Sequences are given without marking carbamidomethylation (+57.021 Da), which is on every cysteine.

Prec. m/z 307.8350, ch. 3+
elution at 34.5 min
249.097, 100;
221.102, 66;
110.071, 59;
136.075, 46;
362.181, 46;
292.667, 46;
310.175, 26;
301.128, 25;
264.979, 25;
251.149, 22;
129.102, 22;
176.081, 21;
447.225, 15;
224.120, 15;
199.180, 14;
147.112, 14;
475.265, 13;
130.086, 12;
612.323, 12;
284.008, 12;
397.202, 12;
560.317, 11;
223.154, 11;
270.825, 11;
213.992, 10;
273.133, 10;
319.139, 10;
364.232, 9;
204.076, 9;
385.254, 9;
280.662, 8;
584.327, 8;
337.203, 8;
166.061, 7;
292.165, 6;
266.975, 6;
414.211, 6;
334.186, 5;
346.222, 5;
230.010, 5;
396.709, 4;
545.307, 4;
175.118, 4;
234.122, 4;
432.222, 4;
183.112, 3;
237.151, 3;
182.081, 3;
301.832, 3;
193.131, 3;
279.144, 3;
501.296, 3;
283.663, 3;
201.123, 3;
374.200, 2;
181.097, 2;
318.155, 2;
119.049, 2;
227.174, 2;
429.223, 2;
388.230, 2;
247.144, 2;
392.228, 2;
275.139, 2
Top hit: [-17.0265]-QHLLHYK
ID confidence: confident, 98%
Other contenders: nothing close
PTMs: cyclisation to pyroglutamate on the N-terminus | Monoisotopic mass: 920.4868 Da | Precursor error: -4.0 ppm | Bonds covered: 6 of 6
Fragment assignments:
  249.10 b2
  221.10 a2
  110.07 H immonium
  136.08 Y immonium
  362.18 b3
  310.18 y2
  301.13 internal HY
  251.15 internal HL
  129.10 y1-18
  224.12 y3^2+
  199.18 internal LL-28
  147.11 y1
  475.27 b4
  130.09 y1-17
  612.32 b5
  560.32 y4
  223.15 internal HL-28
  270.83 y6^3+
  273.13 internal HY-28
  364.23 internal HLL
  280.66 y4^2+
  584.33 a5
  337.20 y5^2+
  292.17 y2-18
  414.21 internal LHY
  334.19 a3
  301.83 precursor-18^3+
  227.17 internal LL
  429.22 y3-18

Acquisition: The sample material stems from Homo sapiens. The peptides come from proteins digested with trypsin. Dissociation method: HCD.